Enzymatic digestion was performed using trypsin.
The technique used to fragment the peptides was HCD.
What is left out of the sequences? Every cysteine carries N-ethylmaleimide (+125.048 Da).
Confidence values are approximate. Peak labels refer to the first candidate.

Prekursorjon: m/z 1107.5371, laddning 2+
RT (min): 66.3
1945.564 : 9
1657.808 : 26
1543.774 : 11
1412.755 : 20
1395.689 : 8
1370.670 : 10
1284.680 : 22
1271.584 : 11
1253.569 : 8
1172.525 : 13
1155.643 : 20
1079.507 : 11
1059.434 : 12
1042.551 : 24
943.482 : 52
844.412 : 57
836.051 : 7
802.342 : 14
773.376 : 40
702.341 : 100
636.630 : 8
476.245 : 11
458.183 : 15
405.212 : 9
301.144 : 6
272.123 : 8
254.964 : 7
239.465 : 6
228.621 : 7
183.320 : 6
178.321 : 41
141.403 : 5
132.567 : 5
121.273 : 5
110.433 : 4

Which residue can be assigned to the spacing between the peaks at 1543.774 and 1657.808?
Observed 114.034, residue mass 114.043, matched to asparagine (N).

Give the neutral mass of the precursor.
It is 2213.060 Da, since (m/z − 1.00728) × 2 gives that value.

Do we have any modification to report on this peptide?
No reportable modification.

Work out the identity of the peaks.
{"y(4)": 405.21, "y(5) +A": 476.25, "y(7) +PE": 702.34, "y(8) +A": 773.38, "y(9) +A": 844.41, "y(10) +V": 943.48, "y(11) +V": 1042.55, "y(12) +L": 1155.64, "y(13) +E": 1284.68, "y(14) +Q": 1412.76, "y(15) +M": 1543.77, "y(16) +N": 1657.81, "b(5)": 458.18, "b(8) +VNM": 802.34, "b(10) +QE": 1059.43, "b(11) +L": 1172.53, "b(12) +V": 1271.58, "b(13) +V": 1370.67, "y(14)-NH3": 1395.69, "b(12)-H2O": 1253.57, "DGV internal": 272.12}

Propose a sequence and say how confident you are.
VADDGVNMQELVVAAPEAGSNK (secure)

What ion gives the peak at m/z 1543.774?
m/z 1543.774 = y(15); the last 15 residues (MQELVVAAPEAGSNK), charge 1+.